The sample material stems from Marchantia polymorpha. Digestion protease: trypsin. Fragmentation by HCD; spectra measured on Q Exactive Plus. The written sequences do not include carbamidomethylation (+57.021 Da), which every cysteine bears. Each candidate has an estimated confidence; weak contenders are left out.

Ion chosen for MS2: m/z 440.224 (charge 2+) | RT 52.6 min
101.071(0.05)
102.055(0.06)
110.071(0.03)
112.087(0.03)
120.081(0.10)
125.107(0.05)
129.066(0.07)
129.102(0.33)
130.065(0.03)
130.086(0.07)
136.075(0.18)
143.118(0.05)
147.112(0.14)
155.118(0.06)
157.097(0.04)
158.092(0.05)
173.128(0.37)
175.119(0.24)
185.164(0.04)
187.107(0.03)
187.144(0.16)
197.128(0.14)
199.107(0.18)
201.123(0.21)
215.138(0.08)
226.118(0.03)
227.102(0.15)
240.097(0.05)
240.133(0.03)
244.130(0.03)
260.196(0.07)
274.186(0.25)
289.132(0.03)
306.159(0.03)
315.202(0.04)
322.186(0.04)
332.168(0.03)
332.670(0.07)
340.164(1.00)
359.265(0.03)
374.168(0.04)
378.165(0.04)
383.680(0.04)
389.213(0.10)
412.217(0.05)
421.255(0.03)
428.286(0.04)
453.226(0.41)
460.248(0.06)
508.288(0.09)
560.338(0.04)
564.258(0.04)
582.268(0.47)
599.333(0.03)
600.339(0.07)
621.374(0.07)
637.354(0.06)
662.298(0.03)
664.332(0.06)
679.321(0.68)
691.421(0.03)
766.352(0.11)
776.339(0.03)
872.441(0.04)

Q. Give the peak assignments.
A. 175.119 (y1 +R), 306.159 (y2 +M), 453.226 (y3 +F), 582.268 (y4 +E), 679.321 (y5 +P), 340.164 (y5(2+)), 766.352 (y6 +S), 383.680 (y6(2+)), 201.123 (b2 +LS), 158.092 (y1-NH3), 289.132 (y2-NH3), 564.258 (y4-H2O), 662.298 (y5-NH3), 173.128 (a2), 199.107 (internal-PE-CO), 227.102 (internal-PE), 374.168 (internal-PEF), 102.055 (imm E), 112.087 (imm R-NH3), 120.081 (imm F)

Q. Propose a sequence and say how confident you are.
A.
#1 LSPEFMR (firm)